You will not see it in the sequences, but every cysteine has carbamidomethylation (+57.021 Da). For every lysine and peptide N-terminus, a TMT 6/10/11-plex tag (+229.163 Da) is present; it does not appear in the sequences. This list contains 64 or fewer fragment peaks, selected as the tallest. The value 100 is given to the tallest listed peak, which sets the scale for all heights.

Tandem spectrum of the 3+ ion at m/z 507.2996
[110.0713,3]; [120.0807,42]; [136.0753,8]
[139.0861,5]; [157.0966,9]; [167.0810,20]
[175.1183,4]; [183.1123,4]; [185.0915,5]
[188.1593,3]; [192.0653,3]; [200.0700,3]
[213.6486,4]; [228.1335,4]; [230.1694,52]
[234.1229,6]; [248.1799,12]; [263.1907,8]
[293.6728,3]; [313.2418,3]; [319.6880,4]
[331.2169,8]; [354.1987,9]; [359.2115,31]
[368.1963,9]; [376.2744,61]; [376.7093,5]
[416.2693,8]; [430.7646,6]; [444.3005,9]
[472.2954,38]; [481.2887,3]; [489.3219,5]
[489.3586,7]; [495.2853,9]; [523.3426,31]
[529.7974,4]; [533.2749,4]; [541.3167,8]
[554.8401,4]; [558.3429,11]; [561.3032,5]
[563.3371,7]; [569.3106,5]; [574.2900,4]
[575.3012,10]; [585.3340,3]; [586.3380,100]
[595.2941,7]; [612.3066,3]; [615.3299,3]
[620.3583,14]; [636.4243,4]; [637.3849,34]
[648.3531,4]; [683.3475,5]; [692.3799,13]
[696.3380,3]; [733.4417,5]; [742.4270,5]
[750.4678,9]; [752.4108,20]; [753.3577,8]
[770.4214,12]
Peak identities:
376.2744  y1 +K
523.3426  y2 +F
637.3849  y3 +N
750.4678  y4 +L
359.2115  b1 +E
472.2954  b2 +L
586.3380  b3 +N
770.4214  b5 +PS
620.3583  y3-NH3
733.4417  y4-NH3
569.3106  b3-NH3
752.4108  b5-H2O
331.2169  a1
444.3005  a2
558.3429  a3
742.4270  a5
157.0966  int PS-CO
167.0810  int PS-H2O
185.0915  int PS
228.1335  int LN
120.0807  imm. F
230.1694  cleaved tag
Call: ELNPSLNFK (near certain)
Bond coverage: 7 of 8
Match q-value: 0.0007
Protein: CCR4-NOT transcription complex subunit 1 (Cnot1, Q6ZQ08)
Position in protein: 347-355
Taxon: Mus musculus
Precursor neutral mass: 1518.877 Da
Stretches of unproven order: P4-S5

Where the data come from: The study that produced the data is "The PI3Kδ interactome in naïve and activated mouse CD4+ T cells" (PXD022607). Sample species: Mus musculus. Conditions of this sample: material: CD4+ T cell blasts; extract: streptavidin affinity purification; mixed: p110δ-AviTag vs control pull-down, unstimulated vs TCR-stimulated. Cleavage enzyme: trypsin. Instrument and fragmentation method: Q Exactive Plus, HCD.